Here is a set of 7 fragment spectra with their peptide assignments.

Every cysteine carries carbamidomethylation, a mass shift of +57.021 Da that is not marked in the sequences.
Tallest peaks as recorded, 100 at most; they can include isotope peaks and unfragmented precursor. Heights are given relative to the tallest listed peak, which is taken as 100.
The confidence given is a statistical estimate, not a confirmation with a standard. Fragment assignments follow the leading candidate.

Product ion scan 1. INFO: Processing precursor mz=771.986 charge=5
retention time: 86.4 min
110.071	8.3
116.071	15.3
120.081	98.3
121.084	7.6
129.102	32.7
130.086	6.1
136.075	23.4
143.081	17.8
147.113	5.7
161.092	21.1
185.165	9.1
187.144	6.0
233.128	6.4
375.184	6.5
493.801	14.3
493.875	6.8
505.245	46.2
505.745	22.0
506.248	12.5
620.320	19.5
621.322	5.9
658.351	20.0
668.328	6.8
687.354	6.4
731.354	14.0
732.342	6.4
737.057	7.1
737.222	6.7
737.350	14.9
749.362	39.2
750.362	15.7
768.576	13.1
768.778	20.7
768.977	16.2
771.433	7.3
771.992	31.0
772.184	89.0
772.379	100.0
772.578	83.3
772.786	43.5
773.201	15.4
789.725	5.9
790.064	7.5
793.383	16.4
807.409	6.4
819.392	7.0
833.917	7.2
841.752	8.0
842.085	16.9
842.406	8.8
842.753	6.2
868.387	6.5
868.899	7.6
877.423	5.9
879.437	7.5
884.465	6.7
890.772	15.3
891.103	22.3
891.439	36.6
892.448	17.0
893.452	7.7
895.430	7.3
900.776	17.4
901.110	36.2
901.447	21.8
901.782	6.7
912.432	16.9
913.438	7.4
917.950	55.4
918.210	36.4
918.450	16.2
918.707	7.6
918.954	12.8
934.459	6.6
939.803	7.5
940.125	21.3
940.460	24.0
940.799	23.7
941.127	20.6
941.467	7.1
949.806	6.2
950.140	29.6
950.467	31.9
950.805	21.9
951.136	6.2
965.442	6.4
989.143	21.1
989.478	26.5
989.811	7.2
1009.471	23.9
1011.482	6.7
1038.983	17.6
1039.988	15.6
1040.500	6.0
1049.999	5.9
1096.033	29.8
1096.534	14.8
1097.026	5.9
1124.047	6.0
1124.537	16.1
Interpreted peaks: 147.11 -> y1 +K | 620.32 -> y5 | 749.36 -> y6 +E | 375.18 -> y6++ | 912.43 -> y7 +Y | 1009.47 -> y8 +P | 505.25 -> y8++ | 833.92 -> y14++ | 841.75 -> y22+++ | 890.77 -> y23+++ +F | 939.80 -> y24+++ +F | 793.38 -> b7 | 965.44 -> b17++ | 1038.98 -> b18++ +F | 1124.05 -> b20++ +LG | 900.78 -> b24+++ | 949.81 -> b25+++ +F | 129.10 -> y1-H2O | 130.09 -> y1-NH3 | 731.35 -> y6-H2O | 732.34 -> y6-NH3 | 737.35 -> b13-H2O++ | 161.09 -> a2 | 768.58 -> precursor-NH3^5 | 110.07 -> immonium H | 120.08 -> immonium F | 136.08 -> immonium Y | 121.08 -> immonium F iso1 | 505.75 -> y8++ iso1 | 506.25 -> y8++ iso2 | 621.32 -> y5 iso1 | 750.36 -> y6 iso1 | 768.78 -> precursor-NH3^5 iso1 | 768.98 -> precursor-NH3^5 iso2 | 842.09 -> y22+++ iso1 | 891.10 -> y23+++ iso1 | 891.44 -> y23+++ iso2 | 901.11 -> b24+++ iso1 | 901.45 -> b24+++ iso2 | 901.78 -> b24+++ iso3 | 913.44 -> y7 iso1
Possible sequences:
1. STANKYQVFFFGTHETAFLGPKDLFPYEESKEK | secure, 99%

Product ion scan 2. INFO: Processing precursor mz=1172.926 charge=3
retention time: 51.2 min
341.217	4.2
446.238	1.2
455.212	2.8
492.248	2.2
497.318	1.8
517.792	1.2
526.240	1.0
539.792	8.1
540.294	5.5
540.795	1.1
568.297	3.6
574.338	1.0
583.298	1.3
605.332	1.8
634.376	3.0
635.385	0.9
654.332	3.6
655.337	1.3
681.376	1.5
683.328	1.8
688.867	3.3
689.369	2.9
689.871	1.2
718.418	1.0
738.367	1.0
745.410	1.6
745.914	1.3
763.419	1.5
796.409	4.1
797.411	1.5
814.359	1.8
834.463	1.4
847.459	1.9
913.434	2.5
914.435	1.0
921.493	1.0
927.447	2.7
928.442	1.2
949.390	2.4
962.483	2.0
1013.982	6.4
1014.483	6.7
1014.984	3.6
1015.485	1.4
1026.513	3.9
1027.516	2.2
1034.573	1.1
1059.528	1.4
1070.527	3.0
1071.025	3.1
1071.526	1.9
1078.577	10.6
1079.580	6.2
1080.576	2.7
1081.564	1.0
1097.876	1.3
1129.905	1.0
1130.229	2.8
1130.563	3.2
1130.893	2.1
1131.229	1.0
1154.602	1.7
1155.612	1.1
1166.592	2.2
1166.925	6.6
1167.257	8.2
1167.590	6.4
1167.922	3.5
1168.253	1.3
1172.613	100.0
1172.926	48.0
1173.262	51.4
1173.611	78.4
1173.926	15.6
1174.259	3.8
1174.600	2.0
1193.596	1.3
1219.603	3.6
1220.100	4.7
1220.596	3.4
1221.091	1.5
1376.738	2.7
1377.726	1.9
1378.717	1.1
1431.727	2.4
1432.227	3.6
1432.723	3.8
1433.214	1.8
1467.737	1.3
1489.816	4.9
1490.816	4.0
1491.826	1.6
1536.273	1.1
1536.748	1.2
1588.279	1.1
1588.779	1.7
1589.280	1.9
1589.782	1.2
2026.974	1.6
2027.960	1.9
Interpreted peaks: 341.22 -> y3 +PPK | 497.32 -> y4 +R | 634.38 -> y5 +H | 763.42 -> y6 +E | 834.46 -> y7 +A | 1078.58 -> y9 +PF | 539.79 -> y9++ | 1193.60 -> y10 +D | 2026.97 -> y17 | 1013.98 -> y17++ | 1070.53 -> y18++ +I | 1431.73 -> y25++ | 446.24 -> b4 | 583.30 -> b5 +H | 654.33 -> b6 +A | 921.49 -> b9 +PVA | 1034.57 -> b10 +L | 517.79 -> b10++ | 574.34 -> b11++ +L | 1376.74 -> b13 +ND | 688.87 -> b13++ | 1489.82 -> b14 +I | 745.41 -> b14++ | 1219.60 -> b22++ | 1588.28 -> b28++ | 1166.59 -> precursor-H2O+++ | 1166.93 -> precursor-NH3+++ | 526.24 -> int(PGYHA) | 738.37 -> int(PFAEHR) | 540.29 -> y9++ iso1 | 540.80 -> y9++ iso2 | 635.39 -> y5 iso1 | 655.34 -> b6 iso1 | 689.37 -> b13++ iso1 | 689.87 -> b13++ iso2 | 745.91 -> b14++ iso1 | 1014.48 -> y17++ iso1 | 1014.98 -> y17++ iso2 | 1015.49 -> y17++ iso3 | 1071.03 -> y18++ iso1 | 1071.53 -> y18++ iso2 | 1079.58 -> y9 iso1 | 1080.58 -> y9 iso2 | 1167.26 -> precursor-NH3+++ iso1 | 1167.59 -> precursor-NH3+++ iso2 | 1167.92 -> precursor-NH3+++ iso3 | 1220.10 -> b22++ iso1 | 1220.60 -> b22++ iso2 | 1221.09 -> b22++ iso3 | 1432.23 -> y25++ iso1 | 1432.72 -> y25++ iso2 | 1433.21 -> y25++ iso3 | 1490.82 -> b14 iso1 | 1491.83 -> b14 iso2 | 1588.78 -> b28++ iso1 | 1589.28 -> b28++ iso2 | 1589.78 -> b28++ iso3
Possible sequences:
1. KPGYHAPVALLNDIPQSTEQYDPFAEHRPPK via the M+1 peak | probable, 90%

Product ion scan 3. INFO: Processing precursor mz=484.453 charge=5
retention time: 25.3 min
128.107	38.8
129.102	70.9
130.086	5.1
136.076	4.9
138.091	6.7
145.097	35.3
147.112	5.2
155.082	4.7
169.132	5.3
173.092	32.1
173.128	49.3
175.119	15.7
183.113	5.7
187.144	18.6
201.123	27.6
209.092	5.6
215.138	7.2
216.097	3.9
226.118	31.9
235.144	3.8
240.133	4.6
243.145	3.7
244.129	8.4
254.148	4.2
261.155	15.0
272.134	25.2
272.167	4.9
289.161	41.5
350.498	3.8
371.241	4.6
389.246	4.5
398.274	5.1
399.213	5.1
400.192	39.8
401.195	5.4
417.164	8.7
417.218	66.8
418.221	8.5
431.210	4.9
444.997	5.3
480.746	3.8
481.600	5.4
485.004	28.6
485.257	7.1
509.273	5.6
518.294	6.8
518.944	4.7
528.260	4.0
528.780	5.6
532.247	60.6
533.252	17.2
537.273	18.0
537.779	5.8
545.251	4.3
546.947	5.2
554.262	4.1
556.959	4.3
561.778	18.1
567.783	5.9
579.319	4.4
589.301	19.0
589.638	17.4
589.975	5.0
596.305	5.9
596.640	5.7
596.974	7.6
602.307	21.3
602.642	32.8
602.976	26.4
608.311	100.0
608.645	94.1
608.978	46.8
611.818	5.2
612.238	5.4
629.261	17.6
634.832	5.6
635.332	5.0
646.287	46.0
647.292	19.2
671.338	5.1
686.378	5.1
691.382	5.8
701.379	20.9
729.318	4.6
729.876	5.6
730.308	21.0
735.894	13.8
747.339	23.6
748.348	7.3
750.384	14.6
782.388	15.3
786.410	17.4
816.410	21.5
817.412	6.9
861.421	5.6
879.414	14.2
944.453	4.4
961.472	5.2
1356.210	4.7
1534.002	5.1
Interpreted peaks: 175.12 -> y1 +R | 289.16 -> y2 +N | 417.22 -> y3 +Q | 532.25 -> y4 +D | 646.29 -> y5 +N | 747.34 -> y6 +T | 961.47 -> y8 +TI | 201.12 -> b2 +VT | 608.31 -> b12++ | 272.13 -> y2-NH3 | 400.19 -> y3-NH3 | 629.26 -> y5-NH3 | 729.32 -> y6-H2O | 730.31 -> y6-NH3 | 944.45 -> y8-NH3 | 528.78 -> y9-H2O++ | 183.11 -> b2-H2O | 254.15 -> b3-H2O | 173.13 -> a2 | 145.10 -> int(TA-CO) | 155.08 -> int(TA-H2O) | 173.09 -> int(TA) | 187.14 -> int(IT-CO) | 215.14 -> int(IT) | 216.10 -> int(TN) | 243.15 -> int(NK) | 244.13 -> int(DK) | 371.24 -> int(KNK) | 417.16 -> int(TAED) | 401.20 -> y3-NH3 iso1 | 418.22 -> y3 iso1 | 533.25 -> y4 iso1 | 647.29 -> y5 iso1 | 748.35 -> y6 iso1
Possible sequences:
1. VTAEDKGTGNKNKITITNDQNR via the M+1 peak | probable, 90%

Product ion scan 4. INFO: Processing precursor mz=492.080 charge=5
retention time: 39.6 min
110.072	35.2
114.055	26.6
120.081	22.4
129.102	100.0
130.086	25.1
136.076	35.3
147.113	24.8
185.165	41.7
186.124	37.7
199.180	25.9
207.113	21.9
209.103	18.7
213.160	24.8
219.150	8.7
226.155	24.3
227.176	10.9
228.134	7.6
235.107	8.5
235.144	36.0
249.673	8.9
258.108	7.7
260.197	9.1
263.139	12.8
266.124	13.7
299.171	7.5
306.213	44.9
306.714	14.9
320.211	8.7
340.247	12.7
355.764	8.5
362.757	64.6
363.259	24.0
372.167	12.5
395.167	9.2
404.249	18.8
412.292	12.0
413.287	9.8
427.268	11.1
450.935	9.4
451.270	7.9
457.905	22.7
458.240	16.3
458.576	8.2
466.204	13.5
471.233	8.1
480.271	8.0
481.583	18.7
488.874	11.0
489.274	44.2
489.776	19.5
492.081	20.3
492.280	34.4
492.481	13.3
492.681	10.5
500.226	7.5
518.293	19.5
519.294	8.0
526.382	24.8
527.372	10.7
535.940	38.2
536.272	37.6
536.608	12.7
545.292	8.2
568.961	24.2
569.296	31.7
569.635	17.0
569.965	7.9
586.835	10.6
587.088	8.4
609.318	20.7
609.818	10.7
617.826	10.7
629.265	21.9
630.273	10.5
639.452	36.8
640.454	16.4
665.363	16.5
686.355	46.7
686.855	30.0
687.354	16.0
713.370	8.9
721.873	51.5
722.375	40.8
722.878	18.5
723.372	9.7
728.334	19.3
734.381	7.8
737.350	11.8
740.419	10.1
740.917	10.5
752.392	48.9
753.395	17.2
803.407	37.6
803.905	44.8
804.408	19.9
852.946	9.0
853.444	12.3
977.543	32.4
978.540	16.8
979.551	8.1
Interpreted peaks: 147.11 -> y1 +K | 260.20 -> y2 +L | 404.25 -> y4 +GS | 518.29 -> y5 +N | 665.36 -> y6 +F | 752.39 -> y7 +S | 977.54 -> y9 +PK | 489.27 -> y9++ | 617.83 -> y11++ +QE | 686.36 -> y12++ +H | 457.91 -> y12+++ | 721.87 -> y13++ +A | 481.58 -> y13+++ | 803.41 -> y14++ +Y | 535.94 -> y14+++ | 852.95 -> y15++ +V | 568.96 -> y15+++ | 114.06 -> b1 +(+42.01)-A | 299.17 -> b3 +GK | 427.27 -> b4 +K | 320.21 -> b6++ +VL | 450.94 -> b12+++ | 740.42 -> b13++ +E | 129.10 -> y1-H2O | 130.09 -> y1-NH3 | 734.38 -> y7-H2O | 480.27 -> y9-H2O++ | 609.32 -> y11-NH3++ | 492.08 -> precursor^5 | 185.17 -> int(VL-CO) | 186.12 -> int(GK) | 199.18 -> int(LI-CO) | 207.11 -> int(YA-CO) | 209.10 -> int(AH) | 213.16 -> int(VL) | 226.16 -> int(PK) | 227.18 -> int(LI) | 235.11 -> int(YA) | 235.14 -> int(VY-CO) | 258.11 -> int(QE) | 263.14 -> int(VY) | 266.12 -> int(HQ) | 372.17 -> int(YAH) | 395.17 -> int(HQE) | 413.29 -> int(GKKV) | 466.20 -> int(AHQE) | 471.23 -> int(VYAH) | 500.23 -> int(YAHQ) | 110.07 -> immonium H | 120.08 -> immonium F | 136.08 -> immonium Y | 451.27 -> b12+++ iso1 | 458.24 -> y12+++ iso1 | 458.58 -> y12+++ iso2 | 489.78 -> y9++ iso1 | 492.28 -> precursor^5 iso1 | 492.48 -> precursor^5 iso2 | 492.68 -> precursor^5 iso3 | 519.29 -> y5 iso1 | 536.27 -> y14+++ iso1 | 536.61 -> y14+++ iso2 | 569.30 -> y15+++ iso1 | 569.64 -> y15+++ iso2 | 569.97 -> y15+++ iso3 | 609.82 -> y11-NH3++ iso1 | 686.86 -> y12++ iso1 | 687.35 -> y12++ iso2 | 722.38 -> y13++ iso1 | 722.88 -> y13++ iso2 | 740.92 -> b13++ iso1 | 753.40 -> y7 iso1 | 803.91 -> y14++ iso1 | 804.41 -> y14++ iso2 | 853.44 -> y15++ iso1 | 978.54 -> y9 iso1 | 979.55 -> y9 iso2
Possible sequences:
1. (+42.01)-AGKKVLIVYAHQEPKSFNGSLK | secure, 99%

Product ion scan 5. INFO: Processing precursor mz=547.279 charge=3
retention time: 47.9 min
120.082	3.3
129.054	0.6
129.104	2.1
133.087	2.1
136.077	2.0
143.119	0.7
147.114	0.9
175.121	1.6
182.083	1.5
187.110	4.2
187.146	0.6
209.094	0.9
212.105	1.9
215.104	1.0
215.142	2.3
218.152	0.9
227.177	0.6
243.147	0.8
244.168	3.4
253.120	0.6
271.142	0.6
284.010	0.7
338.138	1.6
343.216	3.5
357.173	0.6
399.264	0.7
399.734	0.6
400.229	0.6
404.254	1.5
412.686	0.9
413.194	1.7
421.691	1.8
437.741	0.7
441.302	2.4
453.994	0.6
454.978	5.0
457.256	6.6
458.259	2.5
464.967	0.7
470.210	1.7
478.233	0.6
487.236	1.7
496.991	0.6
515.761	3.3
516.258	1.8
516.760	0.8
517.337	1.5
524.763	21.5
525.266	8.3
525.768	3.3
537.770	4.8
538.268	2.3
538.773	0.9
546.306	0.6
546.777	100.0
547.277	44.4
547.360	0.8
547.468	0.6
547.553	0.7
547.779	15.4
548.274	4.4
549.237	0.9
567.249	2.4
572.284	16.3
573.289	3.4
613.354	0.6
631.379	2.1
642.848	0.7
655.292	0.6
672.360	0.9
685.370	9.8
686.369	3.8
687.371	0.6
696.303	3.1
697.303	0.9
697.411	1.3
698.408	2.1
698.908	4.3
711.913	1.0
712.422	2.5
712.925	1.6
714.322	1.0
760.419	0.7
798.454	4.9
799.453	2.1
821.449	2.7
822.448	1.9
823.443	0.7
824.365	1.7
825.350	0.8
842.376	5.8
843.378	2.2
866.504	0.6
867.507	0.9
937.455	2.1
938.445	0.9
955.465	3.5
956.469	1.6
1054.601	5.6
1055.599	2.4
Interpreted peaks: 175.12 -> y1 +R | 343.22 -> y3 +PA | 457.26 -> y4 +N | 572.28 -> y5 +D | 685.37 -> y6 +L | 798.45 -> y7 +L | 399.73 -> y7++ | 642.85 -> y11++ | 567.25 -> b5 | 714.32 -> b6 +F | 842.38 -> b7 +Q | 955.47 -> b8 +L | 209.09 -> b2-H2O | 338.14 -> b3-H2O | 549.24 -> b5-H2O | 696.30 -> b6-H2O | 824.37 -> b7-H2O | 825.35 -> b7-NH3 | 937.46 -> b8-H2O | 547.28 -> precursor+++ | 487.24 -> int(PNFQ) | 120.08 -> immonium F | 458.26 -> y4 iso1 | 573.29 -> y5 iso1 | 686.37 -> y6 iso1 | 687.37 -> y6 iso2 | 697.30 -> b6-H2O iso1 | 799.45 -> y7 iso1 | 843.38 -> b7 iso1 | 956.47 -> b8 iso1
Possible sequences:
1. EPEPNFQLLDNPAR | secure, 99%

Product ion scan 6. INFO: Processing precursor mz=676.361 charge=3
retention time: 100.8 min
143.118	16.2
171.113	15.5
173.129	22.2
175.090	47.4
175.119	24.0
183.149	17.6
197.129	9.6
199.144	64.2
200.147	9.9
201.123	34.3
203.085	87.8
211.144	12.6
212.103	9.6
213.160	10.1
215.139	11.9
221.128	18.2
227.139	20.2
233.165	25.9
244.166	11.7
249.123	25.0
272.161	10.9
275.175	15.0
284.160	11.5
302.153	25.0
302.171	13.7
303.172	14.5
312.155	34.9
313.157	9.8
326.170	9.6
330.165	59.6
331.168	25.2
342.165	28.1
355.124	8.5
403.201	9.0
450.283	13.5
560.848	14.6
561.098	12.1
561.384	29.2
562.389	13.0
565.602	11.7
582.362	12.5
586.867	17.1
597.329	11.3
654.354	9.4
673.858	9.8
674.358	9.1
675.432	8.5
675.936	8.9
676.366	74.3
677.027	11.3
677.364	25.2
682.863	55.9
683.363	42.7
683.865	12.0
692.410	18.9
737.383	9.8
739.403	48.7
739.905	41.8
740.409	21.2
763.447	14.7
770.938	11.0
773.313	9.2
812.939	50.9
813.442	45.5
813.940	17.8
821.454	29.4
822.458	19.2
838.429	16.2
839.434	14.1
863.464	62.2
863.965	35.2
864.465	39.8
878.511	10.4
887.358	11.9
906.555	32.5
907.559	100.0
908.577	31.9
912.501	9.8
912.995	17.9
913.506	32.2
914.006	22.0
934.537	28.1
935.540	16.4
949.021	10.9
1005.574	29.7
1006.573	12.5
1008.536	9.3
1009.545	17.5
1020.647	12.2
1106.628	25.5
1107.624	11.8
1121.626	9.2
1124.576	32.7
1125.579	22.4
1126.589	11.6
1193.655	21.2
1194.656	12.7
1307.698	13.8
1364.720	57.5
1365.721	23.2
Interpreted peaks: 175.12 -> y1 +R | 450.28 -> y3 +FK | 692.41 -> y5 +EL | 821.45 -> y6 +Q(+0.98) | 934.54 -> y7 +I | 1005.57 -> y8 +A | 1106.63 -> y9 +T | 1193.66 -> y10 +S | 597.33 -> y10++ | 1307.70 -> y11 +N | 654.35 -> y11++ | 1364.72 -> y12 +G | 682.86 -> y12++ | 739.40 -> y13++ +I | 812.94 -> y14++ +F | 863.46 -> y15++ +T | 913.00 -> y16++ +V | 203.09 -> b2 +MA | 302.15 -> b3 +V | 403.20 -> b4 +T | 673.86 -> y12-H2O++ | 175.09 -> a2 | 272.16 -> int(AVT) | 674.36 -> y12-H2O++ iso1 | 683.36 -> y12++ iso1 | 683.87 -> y12++ iso2 | 739.91 -> y13++ iso1 | 740.41 -> y13++ iso2 | 813.44 -> y14++ iso1 | 813.94 -> y14++ iso2 | 822.46 -> y6 iso1 | 863.97 -> y15++ iso1 | 864.47 -> y15++ iso2 | 935.54 -> y7 iso1 | 1006.57 -> y8 iso1 | 1107.62 -> y9 iso1 | 1194.66 -> y10 iso1 | 1365.72 -> y12 iso1
Possible sequences:
1. MAVTFIGNSTAIQ(+0.98)ELFKR | secure, 99%

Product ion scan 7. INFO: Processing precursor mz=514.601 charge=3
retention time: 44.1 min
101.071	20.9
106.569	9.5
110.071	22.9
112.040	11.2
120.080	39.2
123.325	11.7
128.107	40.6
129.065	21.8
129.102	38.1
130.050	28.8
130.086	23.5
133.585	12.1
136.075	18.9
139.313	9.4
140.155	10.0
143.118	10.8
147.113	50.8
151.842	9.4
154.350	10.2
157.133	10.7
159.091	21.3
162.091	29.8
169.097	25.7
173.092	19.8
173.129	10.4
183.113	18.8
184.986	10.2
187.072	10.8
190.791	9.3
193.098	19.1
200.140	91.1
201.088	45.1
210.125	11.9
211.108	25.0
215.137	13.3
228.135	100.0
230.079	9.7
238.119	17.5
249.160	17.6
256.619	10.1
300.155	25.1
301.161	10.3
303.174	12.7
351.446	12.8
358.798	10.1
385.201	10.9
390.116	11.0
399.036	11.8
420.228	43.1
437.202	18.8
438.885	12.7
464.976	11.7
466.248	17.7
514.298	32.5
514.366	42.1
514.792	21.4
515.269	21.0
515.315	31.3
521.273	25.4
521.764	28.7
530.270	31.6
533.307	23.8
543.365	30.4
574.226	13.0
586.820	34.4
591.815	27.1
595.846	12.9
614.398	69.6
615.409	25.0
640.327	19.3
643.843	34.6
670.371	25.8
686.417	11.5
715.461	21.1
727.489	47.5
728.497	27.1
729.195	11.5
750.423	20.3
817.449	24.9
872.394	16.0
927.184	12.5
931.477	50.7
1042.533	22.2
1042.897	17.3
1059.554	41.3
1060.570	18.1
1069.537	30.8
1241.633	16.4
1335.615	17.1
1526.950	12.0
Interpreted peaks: 147.11 -> y1 +K | 420.23 -> y3 +SW | 533.31 -> y4 +I | 670.37 -> y5 +H | 817.45 -> y6 +F | 931.48 -> y7 +N | 466.25 -> y7++ | 1059.55 -> y8 +Q | 530.27 -> y8++ | 586.82 -> y9++ +I | 643.84 -> y10++ +N | 129.10 -> y1-H2O | 130.09 -> y1-NH3 | 1042.53 -> y8-NH3 | 521.27 -> y8-H2O++ | 521.76 -> y8-NH3++ | 238.12 -> b2-H2O | 129.07 -> a1 | 228.14 -> a2 | 101.07 -> immonium Q | 110.07 -> immonium H | 120.08 -> immonium F | 159.09 -> immonium W
Possible sequences:
1. (+42.01)-NVNIQNFHISWK | secure, 99%

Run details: Source species: Homo sapiens. Digestion of the proteins employed trypsin. Fragmentation technique: HCD.